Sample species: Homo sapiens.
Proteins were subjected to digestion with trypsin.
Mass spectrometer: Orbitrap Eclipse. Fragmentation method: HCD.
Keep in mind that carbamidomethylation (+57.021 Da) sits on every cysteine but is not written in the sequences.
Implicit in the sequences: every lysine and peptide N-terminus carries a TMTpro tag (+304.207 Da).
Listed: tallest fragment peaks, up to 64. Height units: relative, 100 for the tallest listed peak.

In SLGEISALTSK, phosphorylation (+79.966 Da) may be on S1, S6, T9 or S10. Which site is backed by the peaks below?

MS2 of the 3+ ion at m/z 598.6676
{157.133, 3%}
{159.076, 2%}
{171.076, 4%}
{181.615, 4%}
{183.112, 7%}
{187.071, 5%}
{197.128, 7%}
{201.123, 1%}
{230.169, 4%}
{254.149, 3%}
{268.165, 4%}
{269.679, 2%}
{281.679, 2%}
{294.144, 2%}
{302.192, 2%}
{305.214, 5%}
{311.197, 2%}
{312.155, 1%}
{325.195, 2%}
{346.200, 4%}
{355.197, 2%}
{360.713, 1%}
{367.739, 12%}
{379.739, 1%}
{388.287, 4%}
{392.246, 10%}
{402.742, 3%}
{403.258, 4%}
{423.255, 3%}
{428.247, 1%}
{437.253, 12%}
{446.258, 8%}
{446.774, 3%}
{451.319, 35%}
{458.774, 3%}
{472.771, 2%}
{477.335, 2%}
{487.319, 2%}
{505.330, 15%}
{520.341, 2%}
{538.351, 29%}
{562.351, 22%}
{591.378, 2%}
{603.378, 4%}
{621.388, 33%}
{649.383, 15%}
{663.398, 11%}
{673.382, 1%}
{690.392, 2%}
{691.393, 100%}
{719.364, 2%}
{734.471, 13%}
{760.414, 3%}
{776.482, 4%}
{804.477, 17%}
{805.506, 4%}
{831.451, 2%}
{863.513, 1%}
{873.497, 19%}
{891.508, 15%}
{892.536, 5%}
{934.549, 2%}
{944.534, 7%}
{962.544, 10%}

Fits T9, not S10: y2^2+ at 269.679 and y2 at 538.351. Agreement with y3 at 719.364, b6 at 891.508 and b7 at 962.544 is found for T9 but not for S6. The signal assigned to b3 at 562.351, b4 at 691.393 and b5 at 804.477 is compatible with T9 and not with S1. Site: T9. Peptide: SLGEISALT[Phospho]SK.

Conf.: 0.98
Interpreted peaks: {"internal SA": 159.076, "internal IS-18": 183.112, "internal GE": 187.071, "internal IS": 201.123, "y2^2+": 269.679, "intact tag": 305.214, "y3-98^2+": 311.197, "y4-98^2+": 367.739, "b1": 392.246, "y5-98^2+": 403.258, "y6-98^2+": 446.774, "y1": 451.319, "a2": 477.335, "b2-18": 487.319, "b2": 505.330, "y2-18": 520.341, "y2": 538.351, "b3": 562.351, "y3-98": 621.388, "a4": 663.398, "b4-18": 673.382, "b4": 691.393, "y3": 719.364, "y4-98": 734.471, "a5": 776.482, "b5": 804.477, "y5-98": 805.506, "a6": 863.513, "b6-18": 873.497, "b6": 891.508, "y6-98": 892.536, "a7": 934.549, "b7-18": 944.534, "b7": 962.544}